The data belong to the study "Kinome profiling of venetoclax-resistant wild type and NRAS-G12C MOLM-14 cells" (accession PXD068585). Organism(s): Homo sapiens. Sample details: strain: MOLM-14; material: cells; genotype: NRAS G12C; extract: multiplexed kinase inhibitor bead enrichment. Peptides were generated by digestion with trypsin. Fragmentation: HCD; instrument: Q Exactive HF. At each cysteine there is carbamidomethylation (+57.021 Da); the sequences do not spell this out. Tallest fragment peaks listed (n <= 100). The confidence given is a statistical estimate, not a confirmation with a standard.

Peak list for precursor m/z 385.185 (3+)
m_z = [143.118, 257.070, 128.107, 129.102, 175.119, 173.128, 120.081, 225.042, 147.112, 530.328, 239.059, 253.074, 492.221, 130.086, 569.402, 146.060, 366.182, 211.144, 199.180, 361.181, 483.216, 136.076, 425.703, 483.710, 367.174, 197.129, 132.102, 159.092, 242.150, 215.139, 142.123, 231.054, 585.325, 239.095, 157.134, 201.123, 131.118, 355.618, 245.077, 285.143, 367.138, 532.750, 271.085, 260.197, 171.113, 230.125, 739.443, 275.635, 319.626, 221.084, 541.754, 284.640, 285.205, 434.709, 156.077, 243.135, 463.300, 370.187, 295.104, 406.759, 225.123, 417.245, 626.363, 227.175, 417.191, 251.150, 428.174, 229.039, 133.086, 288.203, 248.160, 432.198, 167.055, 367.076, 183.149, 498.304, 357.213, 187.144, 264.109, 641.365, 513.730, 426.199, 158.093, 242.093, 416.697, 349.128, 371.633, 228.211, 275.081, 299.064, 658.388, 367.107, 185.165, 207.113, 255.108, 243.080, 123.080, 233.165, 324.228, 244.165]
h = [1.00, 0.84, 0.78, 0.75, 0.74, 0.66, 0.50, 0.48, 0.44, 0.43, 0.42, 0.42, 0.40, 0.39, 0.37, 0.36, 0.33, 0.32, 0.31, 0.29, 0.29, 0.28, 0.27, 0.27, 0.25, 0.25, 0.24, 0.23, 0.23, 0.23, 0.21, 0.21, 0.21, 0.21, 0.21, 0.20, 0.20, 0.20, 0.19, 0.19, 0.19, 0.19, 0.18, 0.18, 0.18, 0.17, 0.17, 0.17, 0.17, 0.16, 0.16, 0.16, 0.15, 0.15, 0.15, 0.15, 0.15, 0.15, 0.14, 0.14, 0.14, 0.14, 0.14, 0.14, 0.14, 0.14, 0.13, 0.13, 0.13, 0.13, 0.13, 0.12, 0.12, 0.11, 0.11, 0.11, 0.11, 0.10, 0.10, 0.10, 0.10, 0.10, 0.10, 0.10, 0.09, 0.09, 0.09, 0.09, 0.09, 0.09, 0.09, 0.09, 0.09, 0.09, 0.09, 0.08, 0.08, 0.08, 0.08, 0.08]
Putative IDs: {"AVDEAADALLK and a calcium ion in place of two protons (+37.947 Da), position not fixed by the fragments": "fairly confident"}
Source protein: MICOS complex subunit MIC60 (IMMT, Q16891)
Location: 287-297
Precursor neutral mass: 1152.533 Da
Identified fragments: 147.112 [y1] | 260.197 [y2] | 187.144 [y3(2+)] | 370.187 [y7(2+)] | 434.709 [y8(2+)] | 492.221 [y9(2+)] | 541.754 [y10(2+)] | 171.113 [b2] | 129.102 [y1-18] | 130.086 [y1-17] | 361.181 [y7-18(2+)] | 425.703 [y8-18(2+)] | 426.199 [y8-17(2+)] | 483.216 [y9-18(2+)] | 483.710 [y9-17(2+)] | 532.750 [y10-18(2+)] | 143.118 [a2]